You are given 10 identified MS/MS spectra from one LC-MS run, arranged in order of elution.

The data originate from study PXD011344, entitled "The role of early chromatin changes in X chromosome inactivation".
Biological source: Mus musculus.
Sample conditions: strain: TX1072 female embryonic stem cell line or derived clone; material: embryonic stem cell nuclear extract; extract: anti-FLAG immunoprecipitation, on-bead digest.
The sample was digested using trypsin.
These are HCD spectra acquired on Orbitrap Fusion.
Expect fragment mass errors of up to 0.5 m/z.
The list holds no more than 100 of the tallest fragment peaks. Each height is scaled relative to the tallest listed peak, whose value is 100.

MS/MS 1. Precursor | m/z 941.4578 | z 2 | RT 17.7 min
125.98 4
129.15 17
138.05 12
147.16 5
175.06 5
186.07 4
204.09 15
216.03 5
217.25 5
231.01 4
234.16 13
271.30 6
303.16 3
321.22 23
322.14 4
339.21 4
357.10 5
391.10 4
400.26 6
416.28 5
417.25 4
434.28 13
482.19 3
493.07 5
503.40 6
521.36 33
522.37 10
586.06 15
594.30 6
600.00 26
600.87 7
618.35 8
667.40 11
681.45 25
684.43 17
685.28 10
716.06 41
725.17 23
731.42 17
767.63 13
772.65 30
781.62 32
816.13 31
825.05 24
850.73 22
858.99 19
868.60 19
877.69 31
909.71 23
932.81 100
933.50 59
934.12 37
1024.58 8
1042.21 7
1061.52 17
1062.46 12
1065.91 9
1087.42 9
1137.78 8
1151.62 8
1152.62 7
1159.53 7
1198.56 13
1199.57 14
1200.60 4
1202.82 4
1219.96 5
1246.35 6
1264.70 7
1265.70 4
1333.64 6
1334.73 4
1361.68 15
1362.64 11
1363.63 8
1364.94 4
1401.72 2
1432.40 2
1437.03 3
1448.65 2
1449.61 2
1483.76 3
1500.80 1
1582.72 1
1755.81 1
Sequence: NREFALSNEHYSLSSK (confidence 99%)
Chemical formula: C81H124N24O28
Monoisotopic mass: 1880.9017 Da
Explained intensity: 61%
Neutral mass: 1880.901 Da
Assigned peaks:
932.81,p-H2O 2+
716.06,b12-H2O 2+
521.36,y5
781.62,b13 2+
816.13,b14-H2O 2+
772.65,b13-H2O 2+
600.00,b10 2+
681.45,b11 2+
825.05,b14 2+
725.17,b12 2+
321.22,y3
868.60,b15 2+
1061.52,b9
684.43,y6
731.42,b6
129.15,y1-H2O
1361.68,b11
234.16,y2
434.28,y4
1198.56,b10
1062.46,b9 isotope
667.40,y6-NH3
1362.64,b11 isotope
685.28,y6 isotope
522.37,y5 isotope
1151.62,y10
618.35,b5
1264.70,y11
1152.62,y10 isotope
1333.64,a11
503.40,y5-H2O
400.26,b3
271.30,b2
147.16,y1
416.28,y4-H2O
1265.70,y11 isotope
303.16,y3-H2O
1449.61,b12 isotope
1448.65,b12

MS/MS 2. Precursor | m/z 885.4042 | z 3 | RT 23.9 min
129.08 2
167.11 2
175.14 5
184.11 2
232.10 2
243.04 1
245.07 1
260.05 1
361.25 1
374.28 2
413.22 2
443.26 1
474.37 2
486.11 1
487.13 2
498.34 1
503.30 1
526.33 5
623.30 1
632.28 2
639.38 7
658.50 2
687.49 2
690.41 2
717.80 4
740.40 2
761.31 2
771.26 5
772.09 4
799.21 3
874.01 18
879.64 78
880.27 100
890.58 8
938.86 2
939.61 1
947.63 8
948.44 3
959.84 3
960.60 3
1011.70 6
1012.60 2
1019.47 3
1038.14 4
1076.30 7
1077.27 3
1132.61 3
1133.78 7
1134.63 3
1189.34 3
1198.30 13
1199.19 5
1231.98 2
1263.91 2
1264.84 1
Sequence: QMEDEKNSFREQLEEEEEAKR (confidence 99%)
Chemical formula: C108H172N32O44S
Monoisotopic mass: 2653.1926 Da
Explained intensity: 42%
Neutral mass: 2653.191 Da
Assigned peaks:
879.64,p-H2O 3+
874.01,b14-H2O 2+
1198.30,y19 2+
947.63,b15 2+ or y15 2+
1133.78,y18 2+
1011.70,y16 2+
175.14,y1
1132.61,y9
799.21,y19 3+
1019.47,y8
1263.91,y20 2+
374.28,y3
232.10,a2

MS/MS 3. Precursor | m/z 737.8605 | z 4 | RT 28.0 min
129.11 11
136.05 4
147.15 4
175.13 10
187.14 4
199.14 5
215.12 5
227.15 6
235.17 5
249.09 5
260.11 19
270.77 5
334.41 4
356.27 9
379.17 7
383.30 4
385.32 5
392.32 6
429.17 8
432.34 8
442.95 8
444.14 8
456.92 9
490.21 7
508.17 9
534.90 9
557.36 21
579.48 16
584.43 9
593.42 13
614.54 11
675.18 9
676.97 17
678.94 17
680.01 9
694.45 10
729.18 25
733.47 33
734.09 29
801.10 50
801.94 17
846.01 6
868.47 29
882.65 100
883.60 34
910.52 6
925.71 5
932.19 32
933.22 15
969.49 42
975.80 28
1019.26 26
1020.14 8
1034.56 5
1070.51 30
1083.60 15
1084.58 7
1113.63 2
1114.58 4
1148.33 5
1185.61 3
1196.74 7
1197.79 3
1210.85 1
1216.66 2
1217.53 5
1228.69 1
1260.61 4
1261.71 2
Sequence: RASNKPEESSVYEDENSVASMPRPLR (confidence 99%)
Chemical formula: C122H198N38O45S
Monoisotopic mass: 2947.4094 Da
Explained intensity: 47%
Neutral mass: 2947.413 Da
Assigned peaks:
882.65,y15 2+
801.10,y14 2+
733.47,p-H2O 4+
932.19,y16 2+
975.80,y17 2+
1019.26,y18 2+
557.36,b5
678.94,y12 2+
1083.60,y19 2+
593.42,b11 2+
614.54,y11 2+
129.11,a1
175.13,y1
456.92,b8 2+
429.17,b4
1196.74,y21 2+
392.32,b7 2+
910.52,y8-NH3
1148.33,y20 2+
215.12,b4 2+
136.05,Y immonium
1260.61,y22 2+
1185.61,b11
1113.63,y10

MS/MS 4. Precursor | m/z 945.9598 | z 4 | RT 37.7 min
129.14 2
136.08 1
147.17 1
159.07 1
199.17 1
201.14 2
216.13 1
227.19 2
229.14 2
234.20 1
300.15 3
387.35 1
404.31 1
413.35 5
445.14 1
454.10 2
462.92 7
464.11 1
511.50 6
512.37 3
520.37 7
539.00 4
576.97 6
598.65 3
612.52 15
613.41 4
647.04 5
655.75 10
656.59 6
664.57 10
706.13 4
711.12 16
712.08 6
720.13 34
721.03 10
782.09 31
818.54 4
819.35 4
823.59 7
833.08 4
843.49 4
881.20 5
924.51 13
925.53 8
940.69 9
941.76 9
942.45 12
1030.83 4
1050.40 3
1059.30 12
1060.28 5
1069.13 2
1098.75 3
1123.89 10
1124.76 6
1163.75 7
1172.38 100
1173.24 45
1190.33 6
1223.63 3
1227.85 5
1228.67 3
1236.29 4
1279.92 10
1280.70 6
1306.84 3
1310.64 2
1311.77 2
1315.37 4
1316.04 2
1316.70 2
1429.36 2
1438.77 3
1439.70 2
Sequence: RKQPPTSEPMASQPEGSLVDGQRVPDTAWDGTQSK (confidence 90%)
Chemical formula: C159H254N48O57S
Monoisotopic mass: 3779.8173 Da
Explained intensity: 60%
Neutral mass: 3779.810 Da
Assigned peaks:
1172.38,y22 2+
720.13,b13 2+
782.09,y22 3+
711.12,b13-H2O 2+
612.52,b11 2+
924.51,b8
1059.30,y20 2+
1279.92,y24 2+ or b24-H2O 2+
1123.89,y21 2+ or y32 3+
655.75,b12 2+
925.53,b8 isotope
823.59,y15 2+
520.37,y5
462.92,b8 2+
576.97,b10 2+
511.50,b9 2+
413.35,b3
833.08,b15 2+
1315.37,y25 2+
1030.83,y19 2+
1236.29,y23 2+
1223.63,b11
1438.77,b13
1310.64,b12
1311.77,b12 isotope
1439.70,b13 isotope
234.20,y2
159.07,W immonium
147.17,y1

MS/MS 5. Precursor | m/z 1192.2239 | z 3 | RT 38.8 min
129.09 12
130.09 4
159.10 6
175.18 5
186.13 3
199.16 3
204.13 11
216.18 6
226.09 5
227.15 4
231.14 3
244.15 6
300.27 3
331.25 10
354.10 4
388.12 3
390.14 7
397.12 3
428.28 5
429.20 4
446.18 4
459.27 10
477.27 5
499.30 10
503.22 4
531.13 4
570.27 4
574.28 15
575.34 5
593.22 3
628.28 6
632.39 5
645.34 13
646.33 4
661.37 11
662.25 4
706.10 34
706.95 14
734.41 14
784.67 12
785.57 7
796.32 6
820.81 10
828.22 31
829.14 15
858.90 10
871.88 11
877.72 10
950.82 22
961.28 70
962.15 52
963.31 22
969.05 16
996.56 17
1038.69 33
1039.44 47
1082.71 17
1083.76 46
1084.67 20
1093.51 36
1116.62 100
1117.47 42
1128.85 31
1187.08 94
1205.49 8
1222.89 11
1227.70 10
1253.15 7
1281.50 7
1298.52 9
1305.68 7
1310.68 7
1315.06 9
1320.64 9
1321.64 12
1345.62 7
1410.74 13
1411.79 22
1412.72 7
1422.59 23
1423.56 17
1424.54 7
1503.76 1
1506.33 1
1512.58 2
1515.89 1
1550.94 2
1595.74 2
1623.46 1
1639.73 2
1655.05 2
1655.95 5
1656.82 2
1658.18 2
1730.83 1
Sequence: SKDKWSTDQEDGSDQDLAGTPELGPQKSPSWGK (confidence 99%)
Chemical formula: C152H232N42O58
Monoisotopic mass: 3573.6496 Da
Explained intensity: 30%
Neutral mass: 3573.650 Da
Assigned peaks:
1187.08,b22-H2O 2+
1039.44,y29 3+
706.10,y13 2+
1422.59,y27 2+
996.56,y9-H2O
574.28,y5
645.34,b5
1410.74,y13
129.09,y1-H2O
661.37,y6
204.13,y2
331.25,b3
820.81,y16 2+
1320.64,b11
1205.49,b10
390.14,y3
216.18,b2
159.10,W immonium
628.28,b5-NH3
477.27,y4
575.34,y5 isotope
646.33,b5 isotope
662.25,y6 isotope
199.16,b2-NH3
186.13,y2-H2O
1639.73,y16

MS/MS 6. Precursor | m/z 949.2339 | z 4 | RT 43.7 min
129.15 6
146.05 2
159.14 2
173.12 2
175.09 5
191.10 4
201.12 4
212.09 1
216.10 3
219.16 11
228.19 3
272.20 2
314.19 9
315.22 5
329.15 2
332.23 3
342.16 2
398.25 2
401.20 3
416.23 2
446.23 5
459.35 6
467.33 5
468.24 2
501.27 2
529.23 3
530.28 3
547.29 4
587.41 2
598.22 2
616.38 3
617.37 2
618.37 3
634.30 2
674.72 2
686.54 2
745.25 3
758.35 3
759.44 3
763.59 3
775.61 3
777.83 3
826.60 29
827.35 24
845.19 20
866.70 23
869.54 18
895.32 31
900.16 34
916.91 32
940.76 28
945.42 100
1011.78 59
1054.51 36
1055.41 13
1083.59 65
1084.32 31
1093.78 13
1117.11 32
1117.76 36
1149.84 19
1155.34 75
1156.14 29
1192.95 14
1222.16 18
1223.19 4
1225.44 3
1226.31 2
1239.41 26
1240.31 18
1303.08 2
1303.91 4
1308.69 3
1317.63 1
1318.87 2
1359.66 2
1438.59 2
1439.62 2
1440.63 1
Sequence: MSINTSEGQQLKPGHYVKPNLRPSEAEALAGMPSR (confidence 98%)
Chemical formula: C162H265N49O52S2
Monoisotopic mass: 3792.9040 Da
Explained intensity: 40%
Neutral mass: 3792.906 Da
Assigned peaks:
1155.34,y32 3+
1083.59,y30 3+ or b30 3+
1054.51,y29 3+
1117.11,y31 3+
826.60,y23 3+
1239.41,y23 2+
827.35,b22 3+
869.54,y24 3+
1192.95,y33 3+
1093.78,y20 2+
219.16,b2
314.19,b3-H2O
446.23,b4
175.09,y1
201.12,b2-H2O
191.10,a2
745.25,b7-H2O
332.23,b3
616.38,b6-H2O
618.37,y6
1359.66,y25 2+
1303.08,y24 2+
342.16,y3-NH3
634.30,b6
1317.63,b12

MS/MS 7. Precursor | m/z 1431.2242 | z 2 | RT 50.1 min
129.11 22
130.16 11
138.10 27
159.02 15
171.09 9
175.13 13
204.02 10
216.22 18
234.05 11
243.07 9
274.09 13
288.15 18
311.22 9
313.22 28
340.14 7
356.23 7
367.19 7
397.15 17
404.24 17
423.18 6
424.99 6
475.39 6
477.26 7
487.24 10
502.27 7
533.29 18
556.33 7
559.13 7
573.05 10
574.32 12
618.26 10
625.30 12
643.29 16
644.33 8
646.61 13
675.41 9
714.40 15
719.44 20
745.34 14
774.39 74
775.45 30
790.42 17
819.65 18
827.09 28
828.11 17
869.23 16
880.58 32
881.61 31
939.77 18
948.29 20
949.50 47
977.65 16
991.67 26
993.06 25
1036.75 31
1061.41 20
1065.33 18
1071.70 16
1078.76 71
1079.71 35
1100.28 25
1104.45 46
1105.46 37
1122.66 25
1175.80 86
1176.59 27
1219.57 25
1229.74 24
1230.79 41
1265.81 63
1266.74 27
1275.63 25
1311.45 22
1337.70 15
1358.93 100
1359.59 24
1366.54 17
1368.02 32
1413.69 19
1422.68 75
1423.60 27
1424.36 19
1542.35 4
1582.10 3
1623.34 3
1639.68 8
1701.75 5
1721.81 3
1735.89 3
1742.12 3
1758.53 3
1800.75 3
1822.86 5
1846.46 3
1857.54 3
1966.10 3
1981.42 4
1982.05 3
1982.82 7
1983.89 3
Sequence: LQAAYAGDKADDIQKRENEVLEAWK (confidence 90%)
Chemical formula: C125H197N35O42
Monoisotopic mass: 2860.4355 Da
Explained intensity: 24%
Neutral mass: 2860.434 Da
Assigned peaks:
1422.68,p-H2O 2+
1104.45,b11
1230.79,y21-H2O 2+
1105.46,b11 isotope
1036.75,y17 2+
313.22,b3
1219.57,b12
1122.66,y19 2+
1229.74,b22 2+
129.11,y1-H2O
533.29,y4
790.42,b8
404.24,y3
159.02,W immonium
745.34,y6
618.26,b6
675.41,b7
356.23,a4
367.19,b4-NH3

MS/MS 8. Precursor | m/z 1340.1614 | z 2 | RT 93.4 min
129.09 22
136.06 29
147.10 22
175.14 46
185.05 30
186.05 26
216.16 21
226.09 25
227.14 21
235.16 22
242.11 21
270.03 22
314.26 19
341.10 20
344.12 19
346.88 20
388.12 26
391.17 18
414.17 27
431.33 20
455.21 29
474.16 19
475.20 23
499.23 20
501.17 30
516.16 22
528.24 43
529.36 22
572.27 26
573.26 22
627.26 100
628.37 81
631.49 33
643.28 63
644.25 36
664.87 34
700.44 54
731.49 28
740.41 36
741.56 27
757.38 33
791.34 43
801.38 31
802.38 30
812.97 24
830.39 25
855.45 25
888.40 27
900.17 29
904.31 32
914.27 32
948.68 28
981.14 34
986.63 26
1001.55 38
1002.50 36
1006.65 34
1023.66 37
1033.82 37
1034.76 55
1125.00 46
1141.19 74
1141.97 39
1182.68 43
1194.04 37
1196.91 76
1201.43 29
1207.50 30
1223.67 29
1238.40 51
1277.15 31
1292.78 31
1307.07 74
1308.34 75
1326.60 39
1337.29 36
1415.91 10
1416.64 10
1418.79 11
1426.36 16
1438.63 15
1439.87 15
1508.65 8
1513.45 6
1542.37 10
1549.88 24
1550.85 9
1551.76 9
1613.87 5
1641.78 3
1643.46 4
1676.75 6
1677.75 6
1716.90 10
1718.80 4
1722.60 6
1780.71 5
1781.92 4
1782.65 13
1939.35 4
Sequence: QGAACNVLFVNSVDMESLTGPQAISK (confidence 99%)
Chemical formula: C114H187N31O39S2
Monoisotopic mass: 2678.3044 Da
Explained intensity: 26%
Neutral mass: 2678.308 Da
Assigned peaks:
627.26,b7-NH3
643.28,y6
700.44,y7
1125.00,y21 2+
528.24,b6-NH3 or y5-H2O
1001.55,y10
740.41,b8-NH3
757.38,b8
904.31,b9
914.27,y9
801.38,y8
414.17,b5-NH3
888.40,y17 2+
986.63,b10-NH3
1549.88,b15
129.09,y1-H2O
147.10,y1
216.16,y2-H2O
431.33,b5
1418.79,b14
1550.85,b15 isotope
1676.75,y16
1677.75,y16 isotope

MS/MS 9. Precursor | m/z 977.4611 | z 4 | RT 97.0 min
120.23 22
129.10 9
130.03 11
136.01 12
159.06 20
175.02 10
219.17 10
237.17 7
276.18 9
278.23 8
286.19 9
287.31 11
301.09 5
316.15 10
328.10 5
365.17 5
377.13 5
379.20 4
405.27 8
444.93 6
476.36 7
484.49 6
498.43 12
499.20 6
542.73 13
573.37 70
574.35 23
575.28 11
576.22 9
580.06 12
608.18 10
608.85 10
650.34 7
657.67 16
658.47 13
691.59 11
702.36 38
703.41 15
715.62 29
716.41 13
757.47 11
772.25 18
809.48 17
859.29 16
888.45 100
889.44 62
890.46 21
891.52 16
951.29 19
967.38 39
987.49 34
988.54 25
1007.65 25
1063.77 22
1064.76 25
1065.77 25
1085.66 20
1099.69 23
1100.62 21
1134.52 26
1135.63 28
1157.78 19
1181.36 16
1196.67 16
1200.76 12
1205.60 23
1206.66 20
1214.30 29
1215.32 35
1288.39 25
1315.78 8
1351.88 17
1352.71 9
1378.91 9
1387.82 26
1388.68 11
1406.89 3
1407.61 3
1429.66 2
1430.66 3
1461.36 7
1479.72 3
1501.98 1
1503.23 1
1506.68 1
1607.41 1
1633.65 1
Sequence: ARHAQGGMWYGVDINNENIADNFQAFVWEPAMVR (confidence 99%)
Chemical formula: C174H252N50O50S2
Monoisotopic mass: 3905.8155 Da
Explained intensity: 49%
Neutral mass: 3905.815 Da
Assigned peaks:
888.45,y7
573.37,y5
889.44,y7 isotope
702.36,y6
987.49,y8
1214.30,b22 2+
715.62,b13 2+
1134.52,y9
988.54,y8 isotope
1007.65,b18 2+
574.35,y5 isotope
1099.69,b20 2+
1205.60,y10
159.06,W immonium
1206.66,y10 isotope
809.48,b8
1351.88,b24 2+
703.41,y6 isotope
136.01,Y immonium
498.43,b9 2+
580.06,b10 2+
287.31,y5 2+
175.02,y1
608.18,b11 2+
650.34,a7
476.36,y4
444.93,y7 2+
365.17,b3
1429.66,b13

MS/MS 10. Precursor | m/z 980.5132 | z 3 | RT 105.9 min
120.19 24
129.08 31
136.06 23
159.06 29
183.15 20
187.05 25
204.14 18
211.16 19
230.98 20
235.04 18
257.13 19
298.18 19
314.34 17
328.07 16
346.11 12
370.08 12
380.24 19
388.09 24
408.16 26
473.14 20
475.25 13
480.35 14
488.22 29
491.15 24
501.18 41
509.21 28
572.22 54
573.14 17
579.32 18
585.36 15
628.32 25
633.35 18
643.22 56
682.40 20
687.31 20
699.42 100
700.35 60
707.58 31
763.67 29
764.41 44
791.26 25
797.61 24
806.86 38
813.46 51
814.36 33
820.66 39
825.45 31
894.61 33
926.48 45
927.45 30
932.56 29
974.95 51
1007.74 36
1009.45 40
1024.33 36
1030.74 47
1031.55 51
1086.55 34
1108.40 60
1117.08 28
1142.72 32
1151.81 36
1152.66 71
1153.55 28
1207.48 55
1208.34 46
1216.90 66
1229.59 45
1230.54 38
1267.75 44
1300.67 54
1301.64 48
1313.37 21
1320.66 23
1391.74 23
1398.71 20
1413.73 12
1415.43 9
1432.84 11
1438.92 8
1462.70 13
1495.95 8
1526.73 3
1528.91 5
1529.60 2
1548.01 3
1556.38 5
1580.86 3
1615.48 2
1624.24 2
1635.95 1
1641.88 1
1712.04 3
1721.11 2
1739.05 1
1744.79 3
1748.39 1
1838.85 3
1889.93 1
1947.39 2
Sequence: IPLRSPYSWGLQQLASCLLNPNPSER (confidence 90%)
Chemical formula: C131H207N37O38S
Monoisotopic mass: 2938.5123 Da
Explained intensity: 33%
Neutral mass: 2938.518 Da
Assigned peaks:
699.42,y6
700.35,y6 isotope
1300.67,y12
813.46,y7
1301.64,y12 isotope
1229.59,y11
926.48,y8
820.66,b14 2+
1230.54,y11 isotope
1007.74,b18 2+
814.36,y7 isotope
1142.72,y10
707.58,y13 2+
927.45,y8 isotope
488.22,y4
159.06,W immonium
136.06,Y immonium
682.40,y6-NH3
1398.71,b12
183.15,a2
211.16,b2
579.32,b10 2+
585.36,y5-NH3
480.35,b4
1413.73,y13 or y25 2+
1526.73,b13